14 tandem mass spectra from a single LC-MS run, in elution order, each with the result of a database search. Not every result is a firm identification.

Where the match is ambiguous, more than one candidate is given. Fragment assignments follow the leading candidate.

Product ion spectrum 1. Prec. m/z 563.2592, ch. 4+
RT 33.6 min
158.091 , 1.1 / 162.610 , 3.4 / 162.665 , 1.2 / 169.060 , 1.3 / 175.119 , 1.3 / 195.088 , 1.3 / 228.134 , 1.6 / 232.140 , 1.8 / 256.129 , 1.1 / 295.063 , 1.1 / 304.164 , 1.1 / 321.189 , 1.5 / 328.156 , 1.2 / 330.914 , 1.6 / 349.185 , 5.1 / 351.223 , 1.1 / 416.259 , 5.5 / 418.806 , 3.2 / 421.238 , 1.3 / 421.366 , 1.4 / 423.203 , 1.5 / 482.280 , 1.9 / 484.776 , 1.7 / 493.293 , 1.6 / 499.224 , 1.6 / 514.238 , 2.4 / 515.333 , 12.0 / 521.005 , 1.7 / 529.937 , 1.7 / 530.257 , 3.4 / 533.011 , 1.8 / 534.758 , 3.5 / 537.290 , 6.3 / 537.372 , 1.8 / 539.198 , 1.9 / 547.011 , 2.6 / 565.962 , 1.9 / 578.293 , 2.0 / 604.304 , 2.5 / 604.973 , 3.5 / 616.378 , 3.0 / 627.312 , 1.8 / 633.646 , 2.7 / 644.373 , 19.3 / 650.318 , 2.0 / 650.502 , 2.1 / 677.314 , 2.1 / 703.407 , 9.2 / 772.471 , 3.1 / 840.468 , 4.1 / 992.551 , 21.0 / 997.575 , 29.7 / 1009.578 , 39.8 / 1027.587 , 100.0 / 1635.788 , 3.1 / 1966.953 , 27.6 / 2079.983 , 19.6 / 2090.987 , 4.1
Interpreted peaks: y18-H3PO4 at 1966.953, y4 at 515.333, y6 at 703.407, y7 at 840.468, y5 at 616.378, b2-NH3 at 169.060, y1 at 175.119, a2 at 158.091
Best candidate: ANSSDSERS(ph)PELGHSTQVLR - low or ANSS(ph)DSERSPELGHSTQVLR - very low or ANS(ph)SDSERSPELGHSTQVLR - very low or ANSSDS(ph)ERSPELGHSTQVLR - very low
Protein match: Phosphofurin acidic cluster sorting protein 1-like isoform X1 (LOC113096680, A0A6P6P9I1)
Residues: 457-476

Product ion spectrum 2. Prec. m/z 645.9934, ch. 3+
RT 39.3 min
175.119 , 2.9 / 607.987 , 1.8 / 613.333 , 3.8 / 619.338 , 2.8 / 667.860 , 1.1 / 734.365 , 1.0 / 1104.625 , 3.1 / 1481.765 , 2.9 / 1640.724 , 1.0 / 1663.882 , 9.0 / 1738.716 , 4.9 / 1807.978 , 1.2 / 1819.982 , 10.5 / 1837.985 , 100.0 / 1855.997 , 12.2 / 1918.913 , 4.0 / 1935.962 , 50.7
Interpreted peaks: precursor at 1935.962, b16-H3PO4 at 1663.882, precursor-H3PO4 3+ at 613.333, b11-H3PO4 at 1104.625, y1 at 175.119, y14-H3PO4 at 1481.765, b13-H3PO4 2+ at 667.860, y6 at 734.365
Best candidate: SLRPRPGLSAS(ph)TETLDR - low or SLRPRPGLS(ph)ASTETLDR - very low or S(ph)LRPRPGLSASTETLDR - very low

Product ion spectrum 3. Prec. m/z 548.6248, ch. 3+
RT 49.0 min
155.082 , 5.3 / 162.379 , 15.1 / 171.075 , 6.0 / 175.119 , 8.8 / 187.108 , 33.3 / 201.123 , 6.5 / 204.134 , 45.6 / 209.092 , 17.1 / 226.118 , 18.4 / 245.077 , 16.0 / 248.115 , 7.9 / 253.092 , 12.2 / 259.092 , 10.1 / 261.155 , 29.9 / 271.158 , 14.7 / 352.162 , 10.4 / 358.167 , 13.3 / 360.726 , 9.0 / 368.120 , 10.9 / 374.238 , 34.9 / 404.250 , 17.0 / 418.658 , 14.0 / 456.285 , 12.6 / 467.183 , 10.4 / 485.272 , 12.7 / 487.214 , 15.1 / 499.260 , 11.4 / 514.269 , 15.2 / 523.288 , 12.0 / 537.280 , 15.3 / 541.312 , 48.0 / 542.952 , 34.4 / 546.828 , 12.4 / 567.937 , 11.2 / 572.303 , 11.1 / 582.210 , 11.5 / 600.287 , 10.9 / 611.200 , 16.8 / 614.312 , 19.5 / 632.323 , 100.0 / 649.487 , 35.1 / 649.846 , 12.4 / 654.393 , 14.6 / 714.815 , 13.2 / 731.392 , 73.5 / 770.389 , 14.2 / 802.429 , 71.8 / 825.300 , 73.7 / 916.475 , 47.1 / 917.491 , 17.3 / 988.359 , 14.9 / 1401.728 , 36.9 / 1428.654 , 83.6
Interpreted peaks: y6 at 632.323, y7 at 731.392, y8 at 802.429, y9 at 916.475, y2 at 204.134, y13 at 1401.728, y4 at 374.238, precursor-NH3 3+ at 542.952, y2-NH3 at 187.108, y3 at 261.155, y6-H2O at 614.312, b2-NH3 at 226.118, internal DE at 245.077, y10-NH3 2+ at 514.269, b4 at 487.214, y5-H2O at 485.272, internal EE at 259.092, b3-NH3 2+ at 171.075
Best candidate: NKDELKNAVEELGGK - high
Bonds covered: 9 of 14
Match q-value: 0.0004
Order not fixed by the main ion series: N1-K2, D3-E4, L5-K6, G14-K15

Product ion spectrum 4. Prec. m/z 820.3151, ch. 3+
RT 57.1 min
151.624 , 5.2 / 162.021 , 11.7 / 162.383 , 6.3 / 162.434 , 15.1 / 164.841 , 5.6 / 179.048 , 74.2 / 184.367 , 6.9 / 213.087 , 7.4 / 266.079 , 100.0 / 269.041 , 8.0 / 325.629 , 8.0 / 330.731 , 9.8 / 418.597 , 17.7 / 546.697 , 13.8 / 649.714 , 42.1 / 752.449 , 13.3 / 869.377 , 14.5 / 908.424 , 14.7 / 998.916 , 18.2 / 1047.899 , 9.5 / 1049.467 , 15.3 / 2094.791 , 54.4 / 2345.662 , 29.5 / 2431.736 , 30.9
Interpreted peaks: y2 at 266.079, y1 at 179.048, b19 at 2094.791, b19-H3PO4 2+ at 998.916, b19 2+ at 1047.899
Best candidate: AC(cam)THSDSTEGVGQVS(ph)HTMEVSC(cam) - very low or AC(cam)THS(ph)DSTEGVGQVSHTMEVSC(cam) - very low or AC(cam)THSDS(ph)TEGVGQVSHTMEVSC(cam) - very low or AC(cam)THSDST(ph)EGVGQVSHTMEVSC(cam) - very low

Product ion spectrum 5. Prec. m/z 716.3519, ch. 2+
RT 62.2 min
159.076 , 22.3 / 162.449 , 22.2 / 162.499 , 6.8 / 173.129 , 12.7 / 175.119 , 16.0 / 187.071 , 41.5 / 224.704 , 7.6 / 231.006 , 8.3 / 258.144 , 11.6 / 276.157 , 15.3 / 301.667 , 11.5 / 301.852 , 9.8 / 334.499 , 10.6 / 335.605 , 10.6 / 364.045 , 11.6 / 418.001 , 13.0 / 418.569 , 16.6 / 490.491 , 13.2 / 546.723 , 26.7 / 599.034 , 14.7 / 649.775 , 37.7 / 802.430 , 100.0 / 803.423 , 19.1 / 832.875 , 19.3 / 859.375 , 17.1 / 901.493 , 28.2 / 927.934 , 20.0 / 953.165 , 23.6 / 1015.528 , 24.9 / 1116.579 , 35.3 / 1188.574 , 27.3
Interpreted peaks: y7 at 802.430, b2 at 187.071, y10 at 1116.579, y8 at 901.493, y9 at 1015.528, a2 at 159.076, y2 at 276.157, y2-H2O at 258.144
Best candidate: DAETNVDNALIEK - high
Bonds covered: 6 of 12
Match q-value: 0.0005
Order not fixed by the main ion series: D1-A2, D7-I11, E12-K13

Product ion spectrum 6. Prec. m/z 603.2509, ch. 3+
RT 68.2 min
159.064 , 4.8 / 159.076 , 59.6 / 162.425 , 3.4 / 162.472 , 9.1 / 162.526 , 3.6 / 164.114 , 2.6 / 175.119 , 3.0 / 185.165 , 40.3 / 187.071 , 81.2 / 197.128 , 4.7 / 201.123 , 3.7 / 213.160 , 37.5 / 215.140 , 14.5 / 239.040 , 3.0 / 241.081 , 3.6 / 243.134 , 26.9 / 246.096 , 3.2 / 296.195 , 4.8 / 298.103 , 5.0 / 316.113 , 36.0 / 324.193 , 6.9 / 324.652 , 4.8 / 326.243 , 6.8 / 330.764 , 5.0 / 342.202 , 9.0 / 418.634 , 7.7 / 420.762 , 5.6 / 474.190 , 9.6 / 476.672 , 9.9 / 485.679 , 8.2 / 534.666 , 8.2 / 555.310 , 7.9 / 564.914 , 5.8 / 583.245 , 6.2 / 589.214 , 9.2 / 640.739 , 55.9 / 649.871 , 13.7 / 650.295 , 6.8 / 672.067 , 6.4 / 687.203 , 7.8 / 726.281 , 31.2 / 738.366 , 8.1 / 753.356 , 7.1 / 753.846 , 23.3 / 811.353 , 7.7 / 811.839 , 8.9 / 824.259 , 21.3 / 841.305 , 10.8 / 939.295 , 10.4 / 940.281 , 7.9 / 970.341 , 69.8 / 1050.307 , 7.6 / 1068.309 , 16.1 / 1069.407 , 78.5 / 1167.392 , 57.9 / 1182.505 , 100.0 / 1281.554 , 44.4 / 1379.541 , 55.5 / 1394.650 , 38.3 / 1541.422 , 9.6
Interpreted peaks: y10-H3PO4 at 1182.505, b2 at 187.071, y9-H3PO4 at 1069.407, y8-H3PO4 at 970.341, a2 at 159.076, y9 at 1167.392, y10 2+ at 640.739, y11 at 1379.541, y11-H3PO4 at 1281.554, internal LV-CO at 185.165, y12-H3PO4 at 1394.650, internal LV at 213.160, b3 at 316.113, y6-H3PO4 at 726.281, internal EL at 243.134, y6 at 824.259, y8 at 1068.309, internal EL-CO at 215.140, y7-H3PO4 at 841.305, y7 at 939.295, y4-H3PO4 at 474.190, y5-H3PO4 at 589.214, internal ELV at 342.202, y8 2+ at 534.666, y8-H3PO4 2+ at 485.679, y5 at 687.203, y13 2+ at 811.353, y8-H2O at 1050.307, internal ELV-H2O at 324.193, internal LVL at 326.243, b3-H2O at 298.103
Best candidate: GEELVLVEDHDRDS(ph)D - high
Bonds covered: 9 of 14
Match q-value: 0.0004
Order not fixed by the main ion series: G1-E2, D11-D15

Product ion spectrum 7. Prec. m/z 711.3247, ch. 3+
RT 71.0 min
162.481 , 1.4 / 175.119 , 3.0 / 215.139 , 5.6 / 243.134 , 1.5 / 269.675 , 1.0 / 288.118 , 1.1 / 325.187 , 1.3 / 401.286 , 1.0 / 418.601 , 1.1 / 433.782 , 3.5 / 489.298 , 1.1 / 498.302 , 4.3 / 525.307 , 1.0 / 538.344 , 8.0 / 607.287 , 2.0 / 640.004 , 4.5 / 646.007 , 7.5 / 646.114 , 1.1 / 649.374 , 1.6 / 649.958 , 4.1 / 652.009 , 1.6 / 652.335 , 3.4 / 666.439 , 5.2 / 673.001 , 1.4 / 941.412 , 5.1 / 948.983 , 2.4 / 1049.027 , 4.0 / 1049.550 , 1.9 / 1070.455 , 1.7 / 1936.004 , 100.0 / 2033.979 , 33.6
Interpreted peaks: y4 at 538.344, b2 at 215.139, y5 at 666.439, y8 2+ at 498.302, y7 2+ at 433.782, y1 at 175.119, y8-H2O 2+ at 489.298, y3 at 401.286, y4 2+ at 269.675
Best candidate: TLS(ph)RGMS(ph)EDESLKHIIR - medium or TLS(ph)RGMSEDES(ph)LKHIIR - very low or TLSRGMS(ph)EDES(ph)LKHIIR - very low

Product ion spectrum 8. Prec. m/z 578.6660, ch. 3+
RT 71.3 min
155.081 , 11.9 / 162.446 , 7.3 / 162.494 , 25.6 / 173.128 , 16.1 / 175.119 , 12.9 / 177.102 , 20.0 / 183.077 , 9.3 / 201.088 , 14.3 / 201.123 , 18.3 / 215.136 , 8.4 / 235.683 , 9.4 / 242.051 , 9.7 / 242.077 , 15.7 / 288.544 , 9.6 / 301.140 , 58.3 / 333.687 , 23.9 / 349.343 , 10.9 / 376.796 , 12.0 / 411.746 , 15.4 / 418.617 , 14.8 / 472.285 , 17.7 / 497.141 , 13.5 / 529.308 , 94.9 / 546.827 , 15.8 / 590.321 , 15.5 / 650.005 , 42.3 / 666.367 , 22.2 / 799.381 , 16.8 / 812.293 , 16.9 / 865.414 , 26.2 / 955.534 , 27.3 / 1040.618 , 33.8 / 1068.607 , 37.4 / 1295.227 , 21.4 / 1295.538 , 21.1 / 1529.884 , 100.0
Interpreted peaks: y14 at 1529.884, y5 at 529.308, b10 at 1068.607, a10 at 1040.618, b9 at 955.534, y6 2+ at 333.687, y6 at 666.367, a2 at 177.102, internal SL at 201.123, y4 at 472.285, internal SL-CO at 173.128, y1 at 175.119, internal GP at 155.081
Best candidate: GFPVRPTSLLHGPISR - fairly high
Bonds covered: 6 of 15
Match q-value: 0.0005
Protein match: Stromal interaction molecule 1-like isoform X1 (LOC113114907, A0A6P6QWL4)
Residues: 667-682
Order not fixed by the main ion series: G1-F2, P3-L9, P13-S15

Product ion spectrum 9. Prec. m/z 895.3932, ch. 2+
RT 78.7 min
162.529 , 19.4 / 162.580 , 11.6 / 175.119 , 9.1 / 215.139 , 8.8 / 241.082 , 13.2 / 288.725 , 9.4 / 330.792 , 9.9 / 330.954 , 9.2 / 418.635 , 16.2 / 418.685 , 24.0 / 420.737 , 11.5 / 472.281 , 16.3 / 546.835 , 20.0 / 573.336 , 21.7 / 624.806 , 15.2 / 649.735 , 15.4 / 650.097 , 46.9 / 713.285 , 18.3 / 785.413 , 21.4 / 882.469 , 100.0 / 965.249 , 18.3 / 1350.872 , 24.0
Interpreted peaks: y8 at 882.469, y5 at 573.336, y7 at 785.413, y1 at 175.119
Best candidate: FSTYNQS(ph)PPDTPSLR - medium or FS(ph)TYNQSPPDTPSLR - very low

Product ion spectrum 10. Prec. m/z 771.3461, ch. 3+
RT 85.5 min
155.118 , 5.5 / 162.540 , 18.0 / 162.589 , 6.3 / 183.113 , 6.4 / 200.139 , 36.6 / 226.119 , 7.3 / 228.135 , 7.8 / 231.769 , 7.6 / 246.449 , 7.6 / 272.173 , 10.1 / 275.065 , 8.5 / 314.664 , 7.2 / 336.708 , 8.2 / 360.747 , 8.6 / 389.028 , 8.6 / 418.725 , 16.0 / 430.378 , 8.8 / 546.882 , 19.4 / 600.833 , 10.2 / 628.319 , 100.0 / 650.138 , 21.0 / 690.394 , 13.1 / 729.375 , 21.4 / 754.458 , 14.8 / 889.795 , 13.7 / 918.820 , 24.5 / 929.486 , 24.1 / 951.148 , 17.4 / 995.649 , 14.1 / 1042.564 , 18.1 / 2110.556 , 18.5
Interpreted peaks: y5 at 628.319, y8 at 929.486, y6 at 729.375, y9 at 1042.564, y2 at 272.173, y5 2+ at 314.664
Best candidate: TNSSDSERS(ph)PELSLTPQMPR - very low or T(ph)NSSDSERSPELSLTPQMPR - very low or TNSS(ph)DSERSPELSLTPQMPR - very low or TNS(ph)SDSERSPELSLTPQMPR - very low

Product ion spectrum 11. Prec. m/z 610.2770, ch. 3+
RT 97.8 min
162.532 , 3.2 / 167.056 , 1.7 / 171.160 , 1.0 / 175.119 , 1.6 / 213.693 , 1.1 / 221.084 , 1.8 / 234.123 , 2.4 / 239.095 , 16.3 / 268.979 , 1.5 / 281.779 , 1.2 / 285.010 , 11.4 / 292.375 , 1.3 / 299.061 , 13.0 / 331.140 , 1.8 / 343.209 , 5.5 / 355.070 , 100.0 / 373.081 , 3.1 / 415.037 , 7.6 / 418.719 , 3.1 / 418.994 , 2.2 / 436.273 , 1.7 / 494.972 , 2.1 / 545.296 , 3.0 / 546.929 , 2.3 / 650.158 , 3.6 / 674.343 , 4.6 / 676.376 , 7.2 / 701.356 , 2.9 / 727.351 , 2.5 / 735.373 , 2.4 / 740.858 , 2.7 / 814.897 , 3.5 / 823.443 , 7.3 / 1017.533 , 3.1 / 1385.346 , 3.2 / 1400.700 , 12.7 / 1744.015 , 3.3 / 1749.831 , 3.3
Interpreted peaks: y13 at 1400.700, y7 at 823.443, y6 at 676.376, y3 at 343.209, y9 at 1017.533, a2 at 234.123, y14-H3PO4 2+ at 735.373, b3-H3PO4 at 331.140, y1 at 175.119
Best candidate: NFS(ph)PNTAGHFSFVPAR - fairly high
Bonds covered: 6 of 15
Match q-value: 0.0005
Protein match: non-specific serine/threonine protein kinase (mast2, A0A6P6KAQ4)
Residues: 176-191
Order not fixed by the main ion series: N1-S3, P4-A7, G8-H9, S11-V13, P14-A15

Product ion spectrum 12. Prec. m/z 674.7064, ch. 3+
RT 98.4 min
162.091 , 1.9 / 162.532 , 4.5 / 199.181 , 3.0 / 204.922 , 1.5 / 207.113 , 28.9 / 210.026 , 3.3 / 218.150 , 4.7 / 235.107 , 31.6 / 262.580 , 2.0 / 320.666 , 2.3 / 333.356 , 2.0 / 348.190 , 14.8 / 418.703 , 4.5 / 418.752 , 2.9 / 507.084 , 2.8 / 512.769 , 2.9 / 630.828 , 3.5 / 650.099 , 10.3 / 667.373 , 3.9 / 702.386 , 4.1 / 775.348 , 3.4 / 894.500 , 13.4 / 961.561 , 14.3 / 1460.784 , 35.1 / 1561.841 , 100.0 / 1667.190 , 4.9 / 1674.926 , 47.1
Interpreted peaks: y17 at 1561.841, y18 at 1674.926, y16 at 1460.784, b2 at 235.107, a2 at 207.113, b3 at 348.190, y10 at 961.561, y19 2+ at 894.500, y2 at 218.150, y15 2+ at 702.386
Best candidate: SFLITGANSGIGKATAMAIAK - fairly high
Bonds covered: 7 of 20
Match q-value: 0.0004
Order not fixed by the main ion series: S1-F2, A7-I11, G12-I19, A20-K21

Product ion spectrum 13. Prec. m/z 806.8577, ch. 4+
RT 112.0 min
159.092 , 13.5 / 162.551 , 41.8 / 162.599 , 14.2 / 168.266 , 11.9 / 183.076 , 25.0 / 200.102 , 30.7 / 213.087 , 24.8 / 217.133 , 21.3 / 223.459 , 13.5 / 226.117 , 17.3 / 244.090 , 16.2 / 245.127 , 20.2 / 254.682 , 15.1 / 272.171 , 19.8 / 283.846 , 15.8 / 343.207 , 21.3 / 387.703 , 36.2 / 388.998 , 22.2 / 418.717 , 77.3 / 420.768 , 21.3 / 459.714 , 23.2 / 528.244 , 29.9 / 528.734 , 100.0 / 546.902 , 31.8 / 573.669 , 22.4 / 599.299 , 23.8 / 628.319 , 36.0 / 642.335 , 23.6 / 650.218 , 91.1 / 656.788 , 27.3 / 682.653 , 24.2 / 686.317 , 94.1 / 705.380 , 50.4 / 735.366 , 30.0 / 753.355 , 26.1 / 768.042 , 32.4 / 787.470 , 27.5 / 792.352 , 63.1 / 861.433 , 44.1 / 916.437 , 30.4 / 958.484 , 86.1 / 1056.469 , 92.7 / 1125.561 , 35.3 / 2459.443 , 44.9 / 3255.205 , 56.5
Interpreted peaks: y9 2+ at 528.734, y12 2+ at 686.317, y9 at 1056.469, y9-H3PO4 at 958.484, y14 2+ at 792.352, y6 at 705.380, y8-H3PO4 at 861.433, y7-H3PO4 2+ at 387.703, b2 at 200.102, internal PDPFA at 528.244, b2-NH3 at 183.076, internal PD at 213.087, y3 at 343.207, internal PF-CO at 217.133, internal PF at 245.127, y2 at 272.171
Best candidate: AQGSGEFSS(ph)LPAKDSVPDPFAPSS(ph)PHQAPR - very low or AQGSGEFS(ph)SLPAKDSVPDPFAPSS(ph)PHQAPR - very low or AQGS(ph)GEFSSLPAKDSVPDPFAPSS(ph)PHQAPR - very low or AQGSGEFSSLPAKDS(ph)VPDPFAPSS(ph)PHQAPR - very low
Protein match: Epidermal growth factor receptor substrate 15 isoform X1 (eps15, A0A6P6PY89)
Residues: 952-981

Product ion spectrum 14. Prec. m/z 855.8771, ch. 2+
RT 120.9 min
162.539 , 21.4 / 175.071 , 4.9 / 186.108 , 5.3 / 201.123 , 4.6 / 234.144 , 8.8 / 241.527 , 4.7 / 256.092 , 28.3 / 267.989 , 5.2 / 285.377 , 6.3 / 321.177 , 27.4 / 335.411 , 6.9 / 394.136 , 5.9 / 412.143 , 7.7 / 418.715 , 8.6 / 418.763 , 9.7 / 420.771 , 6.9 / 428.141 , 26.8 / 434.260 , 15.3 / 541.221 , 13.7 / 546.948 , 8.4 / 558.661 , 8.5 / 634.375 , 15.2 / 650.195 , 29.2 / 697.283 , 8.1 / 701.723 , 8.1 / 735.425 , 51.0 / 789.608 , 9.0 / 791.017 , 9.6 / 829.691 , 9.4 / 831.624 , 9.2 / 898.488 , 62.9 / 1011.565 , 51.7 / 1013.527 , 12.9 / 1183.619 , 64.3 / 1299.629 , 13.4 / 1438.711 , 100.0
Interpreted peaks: y14-H3PO4 at 1438.711, y11 at 1183.619, y8 at 898.488, y9 at 1011.565, y7 at 735.425, y3 at 321.177, y4 at 434.260, y6 at 634.375, y2 at 234.144, b2 at 175.071, internal SL at 201.123
Best candidate: SSS(ph)GEGDLYTSLLSSK - fairly high or SS(ph)SGEGDLYTSLLSSK - very low or S(ph)SSGEGDLYTSLLSSK - very low
Bonds covered: 9 of 15
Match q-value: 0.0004
Order not fixed by the main ion series: S3-E5, G6-D7, S11-L12, S15-K16

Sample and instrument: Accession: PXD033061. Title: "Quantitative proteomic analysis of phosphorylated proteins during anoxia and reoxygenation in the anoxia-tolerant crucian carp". Organism(s): Carassius carassius. Sample conditions: material: brain; extract: phosphopeptides (TiO2 enrichment). Digestion protease: trypsin. Analysis was carried out on Q Exactive.